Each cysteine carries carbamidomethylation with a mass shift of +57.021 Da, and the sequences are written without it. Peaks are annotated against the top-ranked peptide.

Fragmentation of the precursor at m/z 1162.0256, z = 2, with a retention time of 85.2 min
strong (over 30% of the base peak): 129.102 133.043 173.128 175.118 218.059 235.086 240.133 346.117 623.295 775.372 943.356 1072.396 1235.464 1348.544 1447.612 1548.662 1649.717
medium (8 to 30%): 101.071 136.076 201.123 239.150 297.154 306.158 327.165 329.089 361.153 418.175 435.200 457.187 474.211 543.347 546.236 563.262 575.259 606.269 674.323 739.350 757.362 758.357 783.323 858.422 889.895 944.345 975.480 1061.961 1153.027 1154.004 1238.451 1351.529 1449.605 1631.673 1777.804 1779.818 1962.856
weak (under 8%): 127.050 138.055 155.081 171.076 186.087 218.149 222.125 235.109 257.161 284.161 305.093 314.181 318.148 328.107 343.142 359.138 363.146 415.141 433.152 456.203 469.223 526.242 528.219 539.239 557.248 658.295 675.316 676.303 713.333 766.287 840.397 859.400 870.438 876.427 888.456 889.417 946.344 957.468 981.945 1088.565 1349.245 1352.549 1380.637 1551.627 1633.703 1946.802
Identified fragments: 175.12 y1 +R; 306.16 y2 +M; 469.22 y3 +Y; 526.24 y4 +G; 623.30 y5 +P; 783.32 y6 +C; 943.36 y7 +C; 1072.40 y8 +E; 1235.46 y9 +Y; 1348.54 y10 +L; 1447.61 y11 +V; 1548.66 y12 +T; 1649.72 y13 +T; 1777.80 y14 +K; 981.95 y16 2+ +GQ; 1061.96 y17 2+ +C; 201.12 b2 +SI; 361.15 b3 +C; 418.18 b4 +G; 546.24 b5 +Q; 674.32 b6 +K; 775.37 b7 +T; 876.43 b8 +T; 975.48 b9 +V; 1088.57 b10 +L; 606.27 y5-NH3; 343.14 b3-H2O; 528.22 b5-H2O; 757.36 b7-H2O; 758.36 b7-NH3; 858.42 b8-H2O; 859.40 b8-NH3; 957.47 b9-H2O; 173.13 a2; 1153.03 parent-H2O 2+; 155.08 int. PG; 186.09 int. GQ; 218.06 int. CG; 257.16 int. QK; 314.18 int. GQK; 346.12 int. CGQ; 474.21 int. CGQK; 101.07 immonium Q; 133.04 immonium C(cam); 136.08 immonium Y
Likeliest peptide: SICGQKTTVLYECCPGYMR
Estimated confidence: very strong, 99%
Chemical formula: C97H155N27O31S4; Calculated monoisotopic mass: 2322.0265 Da; Error: +4.4 ppm; Cleavages seen: 17 of 18; Measured neutral mass: 2322.037 Da; Stretches of unproven order: S1-I2

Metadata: organism=Homo sapiens. The sample: material: breast tumour tissue (FFPE) spiked with super-SILAC mix. Proteins were proteolysed with trypsin. The fragments were produced by HCD.